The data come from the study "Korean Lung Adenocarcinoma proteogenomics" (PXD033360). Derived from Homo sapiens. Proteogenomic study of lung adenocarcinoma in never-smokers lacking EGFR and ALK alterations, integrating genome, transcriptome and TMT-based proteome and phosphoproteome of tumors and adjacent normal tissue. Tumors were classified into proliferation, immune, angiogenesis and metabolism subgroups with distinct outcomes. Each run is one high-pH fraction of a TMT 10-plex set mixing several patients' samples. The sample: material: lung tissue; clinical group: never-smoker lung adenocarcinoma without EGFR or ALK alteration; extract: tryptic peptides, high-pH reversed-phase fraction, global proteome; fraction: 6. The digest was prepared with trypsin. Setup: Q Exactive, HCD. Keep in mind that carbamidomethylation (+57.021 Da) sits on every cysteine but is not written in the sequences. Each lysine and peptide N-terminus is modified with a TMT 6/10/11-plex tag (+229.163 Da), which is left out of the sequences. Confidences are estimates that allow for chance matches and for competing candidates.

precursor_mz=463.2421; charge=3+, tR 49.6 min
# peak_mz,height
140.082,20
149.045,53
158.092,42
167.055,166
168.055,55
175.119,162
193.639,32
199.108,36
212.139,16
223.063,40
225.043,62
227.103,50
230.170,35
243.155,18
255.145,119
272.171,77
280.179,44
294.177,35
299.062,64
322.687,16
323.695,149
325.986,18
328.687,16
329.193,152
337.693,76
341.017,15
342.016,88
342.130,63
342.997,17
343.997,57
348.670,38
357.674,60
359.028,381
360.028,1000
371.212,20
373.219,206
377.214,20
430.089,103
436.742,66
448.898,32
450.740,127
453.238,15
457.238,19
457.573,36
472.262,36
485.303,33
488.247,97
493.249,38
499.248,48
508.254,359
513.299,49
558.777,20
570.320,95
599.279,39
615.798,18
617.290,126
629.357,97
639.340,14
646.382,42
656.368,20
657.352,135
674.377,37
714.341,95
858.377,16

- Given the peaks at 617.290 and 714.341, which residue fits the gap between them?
  The spacing of 97.051 matches proline (P), whose residue mass is 97.053.

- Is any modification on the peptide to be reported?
  No, none to report.

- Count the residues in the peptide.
  11 residues long.

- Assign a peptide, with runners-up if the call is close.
  RGSGSPEDTPR
Assignment confidence: confident

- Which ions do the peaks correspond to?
  175.119: y1
272.171: y2
373.219: y3
488.247: y4
617.290: y5
714.341: y6
357.674: y6(2+)
193.639: b1(2+)
294.177: b4(2+)
674.377: b5
337.693: b5(2+)
450.740: b7(2+)
508.254: b8(2+)
558.777: b9(2+)
158.092: y1-17
255.145: y2-17
599.279: y5-18
348.670: y6-18(2+)
513.299: b3-17
570.320: b4-17
656.368: b5-18
657.352: b5-17
328.687: b5-18(2+)
377.214: b6-18(2+)
499.248: b8-18(2+)
646.382: a5
457.238: precursor-18(3+)
199.108: internal TP
227.103: internal PE
342.130: internal PED
230.170: whole tag

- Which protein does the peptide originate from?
  Dedicator of cytokinesis protein 6 (DOCK6, Q96HP0), residues 174 to 184.

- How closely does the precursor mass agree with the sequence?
  By calculation the m/z is 463.2424, which means an error of -0.7 ppm.